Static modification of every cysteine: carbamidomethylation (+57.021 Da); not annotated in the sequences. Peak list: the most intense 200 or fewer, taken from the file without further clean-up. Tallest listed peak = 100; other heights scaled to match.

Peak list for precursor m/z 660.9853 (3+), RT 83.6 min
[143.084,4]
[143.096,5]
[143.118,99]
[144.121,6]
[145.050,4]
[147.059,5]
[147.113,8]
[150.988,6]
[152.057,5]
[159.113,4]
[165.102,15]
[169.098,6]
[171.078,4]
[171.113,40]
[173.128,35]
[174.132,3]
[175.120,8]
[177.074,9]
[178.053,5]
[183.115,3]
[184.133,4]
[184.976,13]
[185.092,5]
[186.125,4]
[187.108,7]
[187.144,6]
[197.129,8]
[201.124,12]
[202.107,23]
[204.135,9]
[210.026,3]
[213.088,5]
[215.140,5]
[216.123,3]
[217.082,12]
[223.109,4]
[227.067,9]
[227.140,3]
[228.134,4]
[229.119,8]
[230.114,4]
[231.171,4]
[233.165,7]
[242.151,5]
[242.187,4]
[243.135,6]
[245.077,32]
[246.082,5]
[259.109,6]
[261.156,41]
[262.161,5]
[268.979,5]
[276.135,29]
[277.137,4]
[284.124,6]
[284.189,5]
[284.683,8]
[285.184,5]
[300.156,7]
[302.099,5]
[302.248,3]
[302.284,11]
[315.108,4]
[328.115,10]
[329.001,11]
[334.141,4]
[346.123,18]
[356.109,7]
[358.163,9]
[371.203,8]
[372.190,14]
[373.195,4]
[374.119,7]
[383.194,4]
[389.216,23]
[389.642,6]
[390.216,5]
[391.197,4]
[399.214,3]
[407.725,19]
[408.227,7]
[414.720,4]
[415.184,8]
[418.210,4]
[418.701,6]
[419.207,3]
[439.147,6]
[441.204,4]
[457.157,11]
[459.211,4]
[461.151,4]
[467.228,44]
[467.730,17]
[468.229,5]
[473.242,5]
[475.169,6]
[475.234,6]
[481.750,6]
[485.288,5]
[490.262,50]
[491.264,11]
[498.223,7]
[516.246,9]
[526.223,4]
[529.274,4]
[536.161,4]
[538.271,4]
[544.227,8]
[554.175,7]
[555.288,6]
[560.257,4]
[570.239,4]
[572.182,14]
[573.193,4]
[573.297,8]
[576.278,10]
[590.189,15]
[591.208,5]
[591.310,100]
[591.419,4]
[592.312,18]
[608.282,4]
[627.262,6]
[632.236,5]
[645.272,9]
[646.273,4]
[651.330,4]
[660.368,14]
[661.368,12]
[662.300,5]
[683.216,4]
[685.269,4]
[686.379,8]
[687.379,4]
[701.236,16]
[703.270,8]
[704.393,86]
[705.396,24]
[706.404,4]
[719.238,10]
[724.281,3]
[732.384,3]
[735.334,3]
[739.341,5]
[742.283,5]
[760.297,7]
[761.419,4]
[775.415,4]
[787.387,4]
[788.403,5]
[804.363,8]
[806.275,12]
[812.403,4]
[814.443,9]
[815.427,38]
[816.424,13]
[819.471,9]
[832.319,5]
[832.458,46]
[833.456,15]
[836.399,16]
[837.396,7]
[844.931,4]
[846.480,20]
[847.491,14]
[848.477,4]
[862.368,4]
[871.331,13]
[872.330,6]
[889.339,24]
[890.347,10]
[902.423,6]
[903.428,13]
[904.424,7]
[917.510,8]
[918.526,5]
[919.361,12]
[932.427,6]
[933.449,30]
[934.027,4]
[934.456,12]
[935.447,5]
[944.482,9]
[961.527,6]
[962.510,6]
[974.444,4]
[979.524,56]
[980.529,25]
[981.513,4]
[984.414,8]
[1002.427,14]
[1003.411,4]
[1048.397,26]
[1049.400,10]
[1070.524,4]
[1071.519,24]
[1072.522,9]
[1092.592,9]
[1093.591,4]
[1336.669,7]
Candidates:
1. GIEDETDEIFQLTTQGGK | 99%
Molecular formula: C84H133N21O34; Calculated mass: 1979.9324 Da; Error: +0.9 ppm; Explained intensity: 55%; Cleavages seen: 16 of 17; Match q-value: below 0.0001; From protein: ATP synthase gamma chain, chloroplastic (ATP, D8LBF0); Residues: 253-270; Taxon: Ectocarpus siliculosus; Neutral mass: 1979.934 Da; Stretches of unproven order: G1-I2
Explained peaks:
y(1) 147.11
y(2) 204.14
y(3) 261.16
y(4) 389.22
y(5) 490.26
y(6) 591.31
y(7) 704.39
y(8) 832.46
y(9) 979.52
y(10) 1092.59
y(12) 1336.67
b(2) 171.11
b(3) 300.16
b(4) 415.18
b(5) 544.23
b(6) 645.27
b(7) 760.30
b(8) 889.34
b(9) 1002.43
y(2)-H2O 186.13
y(2)-NH3 187.11
y(4)-H2O 371.20
y(4)-NH3 372.19
y(5)-NH3 473.24
y(6)-H2O 573.30
y(7)-H2O 686.38
y(8)-H2O 814.44
y(8)-NH3 815.43
y(8)-H2O 2+ 407.73
y(9)-NH3 2+ 481.75
b(5)-H2O 526.22
b(6)-H2O 627.26
b(7)-H2O 742.28
b(8)-H2O 871.33
b(9)-H2O 984.41
a(2) 143.12
internal LT-CO 187.14
internal LT-H2O 197.13
internal LT 215.14
internal TD 217.08
internal ED-H2O 227.07
internal TQ 230.11
internal QL 242.15
internal IE 243.14
internal ED 245.08
internal FQ 276.14
internal DET-H2O 328.12
internal DET 346.12
internal EDE-H2O 356.11
internal IED 358.16
internal EDE 374.12
internal TDEI 459.21
internal DETD 461.15
internal EDET 475.17
a(2) isotope 144.12
internal ED isotope 246.08
y(3) isotope 262.16
internal FQ isotope 277.14
y(4)-NH3 isotope 373.20
y(4) isotope 390.22
y(8)-H2O 2+ isotope 408.23
y(5) isotope 491.26
y(6) isotope 592.31
b(6) isotope 646.27
y(7)-H2O isotope 687.38
y(7) isotope 705.40
y(7) 2nd isotope 706.40
y(8)-NH3 isotope 816.42
y(8) isotope 833.46
b(8)-H2O isotope 872.33
b(8) isotope 890.35
y(9) isotope 980.53
y(10) isotope 1093.59

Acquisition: Sample species: Ectocarpus siliculosus. Experimental condition: strain: Ec32; material: histones from isolated nuclei; extract: acid-extracted histones, SDS-PAGE gel band, protease digest. The digestion used trypsin. Instrument = Q Exactive HF-X; fragmentation = HCD.